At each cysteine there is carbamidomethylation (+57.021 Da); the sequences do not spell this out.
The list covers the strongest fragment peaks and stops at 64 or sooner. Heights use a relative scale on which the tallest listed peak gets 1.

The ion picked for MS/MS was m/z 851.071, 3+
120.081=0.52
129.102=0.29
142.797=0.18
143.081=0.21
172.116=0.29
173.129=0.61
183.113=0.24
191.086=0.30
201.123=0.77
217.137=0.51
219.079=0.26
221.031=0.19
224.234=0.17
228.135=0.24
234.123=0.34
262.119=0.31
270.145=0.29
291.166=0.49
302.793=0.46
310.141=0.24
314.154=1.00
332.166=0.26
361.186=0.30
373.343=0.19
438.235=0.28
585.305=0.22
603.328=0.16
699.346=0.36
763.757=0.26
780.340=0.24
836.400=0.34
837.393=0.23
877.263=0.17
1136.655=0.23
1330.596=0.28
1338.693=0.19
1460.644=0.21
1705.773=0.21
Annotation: 291.166 y(3), 438.235 y(4), 585.305 y(5), 699.346 y(6), 836.400 y(7), 1330.596 y(11), 1705.773 y(14), 201.123 b(2), 332.166 b(3), 129.102 y(1)-H2O, 183.113 b(2)-H2O, 314.154 b(3)-H2O, 173.129 a(2), 191.086 int SM-CO, 219.079 int SM, 228.135 int LN, 234.123 int NF-CO, 262.119 int NF, 361.186 int NFV, 120.081 immonium F
Likeliest peptide: LSMISSLNFVEMESFHNFFSGK, 0.90
Modifications: none
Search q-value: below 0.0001
Neutral mass: 2550.191 Da

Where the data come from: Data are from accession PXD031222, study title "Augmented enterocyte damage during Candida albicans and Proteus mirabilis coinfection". The study covers Candida albicans and Proteus mirabilis HI4320. Digest: trypsin. The instrument used was Q Exactive HF.